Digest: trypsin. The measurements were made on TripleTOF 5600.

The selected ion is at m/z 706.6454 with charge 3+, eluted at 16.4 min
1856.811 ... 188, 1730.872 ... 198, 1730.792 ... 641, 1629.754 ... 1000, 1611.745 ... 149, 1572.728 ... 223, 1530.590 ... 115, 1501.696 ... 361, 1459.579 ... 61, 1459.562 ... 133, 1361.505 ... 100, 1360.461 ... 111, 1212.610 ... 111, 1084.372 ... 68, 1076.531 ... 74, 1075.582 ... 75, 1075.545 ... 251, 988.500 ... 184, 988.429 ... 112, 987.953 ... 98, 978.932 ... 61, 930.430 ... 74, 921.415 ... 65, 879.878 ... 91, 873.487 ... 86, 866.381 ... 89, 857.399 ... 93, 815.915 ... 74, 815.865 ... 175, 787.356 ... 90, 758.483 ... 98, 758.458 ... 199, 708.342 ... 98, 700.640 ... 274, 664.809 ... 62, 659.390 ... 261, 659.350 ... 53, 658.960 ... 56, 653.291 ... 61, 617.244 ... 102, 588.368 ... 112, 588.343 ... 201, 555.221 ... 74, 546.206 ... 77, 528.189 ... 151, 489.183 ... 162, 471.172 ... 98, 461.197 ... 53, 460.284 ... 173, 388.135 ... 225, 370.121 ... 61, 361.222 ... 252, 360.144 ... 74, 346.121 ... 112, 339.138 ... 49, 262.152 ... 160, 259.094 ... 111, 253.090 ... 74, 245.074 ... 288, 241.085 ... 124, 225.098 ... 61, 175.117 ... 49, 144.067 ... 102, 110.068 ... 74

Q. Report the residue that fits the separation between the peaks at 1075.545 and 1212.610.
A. The gap amounts to 137.065; the matching residue is histidine (H) at residue mass 137.059.

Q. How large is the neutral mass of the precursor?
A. 2116.914 Da, from (m/z − 1.00728) × 3.

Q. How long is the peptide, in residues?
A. 20 residues in total.

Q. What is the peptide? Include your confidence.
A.
#1 [Acetyl]-TDETGASSDHSDDVAQVVSR (prob. 99%)

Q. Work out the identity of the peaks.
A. immonium H = 110.068 | b1 = 144.067 | y1 = 175.117 | int HS = 225.098 | b2-18 = 241.085 | b2 = 259.094 | y2 = 262.152 | a3 = 360.144 | y3 = 361.222 | b3-18 = 370.121 | b3 = 388.135 | y4 = 460.284 | b4-18 = 471.172 | b4 = 489.183 | b5-18 = 528.189 | b5 = 546.206 | y5 = 588.343 | b6 = 617.244 | y19^3+ = 658.960 | y6 = 659.390 | p-18^3+ = 700.640 | y7 = 758.458 | y17-17^2+ = 857.399 | y8 = 873.487 | y18-18^2+ = 921.415 | y18^2+ = 930.430 | y19-18^2+ = 978.932 | y19^2+ = 987.953 | y9 = 988.500 | y10 = 1075.545 | y11 = 1212.610 | b13 = 1360.461 | b14 = 1459.562 | y14 = 1501.696 | b15 = 1530.590 | y15 = 1572.728 | y16-18 = 1611.745 | y16 = 1629.754 | y17 = 1730.792 | b18 = 1856.811